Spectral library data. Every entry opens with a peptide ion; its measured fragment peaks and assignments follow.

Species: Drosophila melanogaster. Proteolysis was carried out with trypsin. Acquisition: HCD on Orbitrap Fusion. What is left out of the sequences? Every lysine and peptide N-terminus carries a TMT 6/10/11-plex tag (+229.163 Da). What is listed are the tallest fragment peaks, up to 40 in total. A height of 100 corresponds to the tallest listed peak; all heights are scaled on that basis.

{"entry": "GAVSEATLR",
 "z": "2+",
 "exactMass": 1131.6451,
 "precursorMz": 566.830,
 "peaks": [[156.113, 5.3], [158.092, 12.6, "y1-NH3"], [175.119, 68.8, "y1"], [187.144, 7.2, "int. TL-CO"], [215.139, 5.9, "int. TL"], [230.170, 46.8, "tag ion"], [271.176, 16.3, "y2-NH3"], [287.191, 12.0, "b1"], [288.203, 8.3, "y2"], [330.234, 11.4, "a2"], [358.228, 25.1, "b2"], [367.229, 5.0], [372.224, 6.4, "y3-NH3"], [376.275, 13.9], [414.226, 5.1], [429.266, 6.7], [429.302, 8.0, "a3"], [457.297, 25.6, "b3"], [460.287, 33.3, "y4"], [463.307, 5.5], [526.319, 7.2, "b4-H2O"], [544.329, 22.2, "b4"], [544.816, 17.4], [557.824, 14.2, "precursor-H2O^2"], [645.377, 14.0, "a5"], [673.372, 66.5, "b5"], [676.362, 13.2, "y6"], [716.414, 7.4, "a6"], [744.409, 51.4, "b6"], [775.432, 11.4, "y7"], [801.431, 10.8], [817.462, 9.6, "a7"], [827.446, 24.4, "b7-H2O"], [845.456, 45.0, "b7"], [903.490, 22.4], [957.503, 8.2], [960.510, 5.9], [974.527, 54.2], [975.526, 100.0], [977.534, 69.3]]}
Confidence: almost certain, 99%

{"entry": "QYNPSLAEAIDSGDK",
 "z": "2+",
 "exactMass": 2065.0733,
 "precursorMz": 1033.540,
 "peaks": [[173.150, 4.7], [176.160, 6.8], [186.153, 5.2], [188.159, 7.3], [201.123, 4.4, "int. SL"], [230.170, 100.0, "tag ion"], [247.196, 8.9], [330.233, 30.6, "a1"], [345.197, 5.7], [358.228, 65.6, "b1"], [376.275, 82.7, "y1"], [475.344, 8.7], [491.301, 6.3, "y2"], [493.296, 15.1, "a2"], [521.291, 36.6, "b2"], [548.323, 13.4, "y3"], [569.292, 4.6, "int. PSLAEA"], [572.396, 27.2], [579.264, 5.2], [590.314, 6.6], [607.340, 20.5, "a3"], [635.333, 48.9, "b3"], [635.356, 38.0, "y4"], [732.388, 5.4, "b4"], [745.405, 7.4], [750.382, 20.3, "y5"], [819.419, 15.1, "b5"], [863.466, 8.9, "y6"], [904.509, 8.8, "a6"], [932.504, 10.5, "b6"], [934.505, 15.9, "y7"], [1003.540, 9.8, "b7"], [1063.545, 8.2, "y8"], [1132.583, 10.2, "b8"], [1134.583, 16.1, "y9"], [1203.617, 5.7, "b9"], [1204.622, 6.8, "b9 13C"], [1247.669, 4.5, "y10"], [1431.749, 14.2], [1432.748, 20.1]]}
Confidence: almost certain, 99%

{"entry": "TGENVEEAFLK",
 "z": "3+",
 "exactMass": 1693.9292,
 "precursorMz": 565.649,
 "peaks": [[120.081, 26.6, "Imm-F"], [191.118, 3.6], [229.118, 2.7, "int. VE"], [230.170, 20.5, "tag ion"], [231.097, 2.4, "int. EE-CO"], [233.165, 3.6], [241.082, 8.0, "int. EE-H2O"], [248.181, 2.8], [259.092, 10.2, "int. EE"], [316.166, 3.2], [331.218, 4.2, "b1"], [334.184, 2.7], [343.189, 4.6], [351.703, 2.6], [365.700, 6.5], [376.275, 78.0, "y1"], [388.239, 6.2, "b2"], [430.221, 3.3], [489.287, 2.9, "a3"], [489.359, 70.0, "y2"], [491.302, 3.0], [517.282, 24.2, "b3"], [570.381, 3.4], [595.344, 2.8], [603.330, 8.3, "a4"], [631.325, 100.0, "b4"], [636.428, 37.9, "y3"], [690.398, 2.4], [702.398, 18.6, "a5"], [707.465, 17.8, "y4"], [730.393, 48.1, "b5"], [766.408, 6.8], [818.498, 2.6, "y5-H2O"], [831.441, 4.9, "a6"], [836.508, 11.1, "y5"], [859.436, 33.6, "b6"], [960.484, 5.3, "a7"], [965.551, 3.2, "y6"], [988.478, 21.6, "b7"], [1059.515, 14.3, "b8"]]}
Confidence: almost certain, 99%